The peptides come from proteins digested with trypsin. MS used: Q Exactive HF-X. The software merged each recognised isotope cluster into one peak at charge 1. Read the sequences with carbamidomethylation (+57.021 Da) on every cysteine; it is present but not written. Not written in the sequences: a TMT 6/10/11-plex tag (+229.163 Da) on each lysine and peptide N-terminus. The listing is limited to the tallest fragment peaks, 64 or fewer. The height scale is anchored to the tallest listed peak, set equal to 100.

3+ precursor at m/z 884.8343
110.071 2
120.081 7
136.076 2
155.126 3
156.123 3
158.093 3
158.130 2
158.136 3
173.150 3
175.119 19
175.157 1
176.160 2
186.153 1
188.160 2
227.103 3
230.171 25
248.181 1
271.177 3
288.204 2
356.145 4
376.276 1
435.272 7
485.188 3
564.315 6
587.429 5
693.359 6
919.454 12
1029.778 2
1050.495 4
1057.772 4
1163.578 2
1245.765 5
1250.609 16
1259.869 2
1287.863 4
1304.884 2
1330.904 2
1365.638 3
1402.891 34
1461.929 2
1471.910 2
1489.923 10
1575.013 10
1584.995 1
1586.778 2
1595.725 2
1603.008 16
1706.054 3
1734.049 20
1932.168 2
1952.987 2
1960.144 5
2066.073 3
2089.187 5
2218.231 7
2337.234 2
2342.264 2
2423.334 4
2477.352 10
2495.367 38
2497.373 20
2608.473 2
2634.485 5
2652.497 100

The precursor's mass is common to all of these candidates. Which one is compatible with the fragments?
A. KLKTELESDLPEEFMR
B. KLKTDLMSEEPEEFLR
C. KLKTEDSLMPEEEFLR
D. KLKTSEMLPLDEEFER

Answer: C (KLKTEDSLMPEEEFLR). Compare the matched b and y ions: 8 for A, 15 for B, 23 for C and 6 for D.

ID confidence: very strong
Assignments: imm F (120.081), y1-17 (158.093), y1 (175.119), internal PE (227.103), tag ion (230.171), y2-17 (271.177), y2 (288.204), internal PEE (356.145), y3 (435.272), internal PEEE (485.188), y4 (564.315), b1 (587.429), y5 (693.359), y7 (919.454), a3 (1029.778), y8 (1050.495), b3 (1057.772), y9 (1163.578), y10 (1250.609), a5 (1259.869), b5 (1287.863), y11 (1365.638), b6 (1402.891), a7 (1461.929), b7-18 (1471.910), b7 (1489.923), a8 (1575.013), b8-18 (1584.995), y13 (1595.725), b8 (1603.008), a9 (1706.054), b9 (1734.049), y14 (1952.987), b11 (1960.144), y15 (2066.073), b12 (2089.187), b13 (2218.231), precursor (2652.497)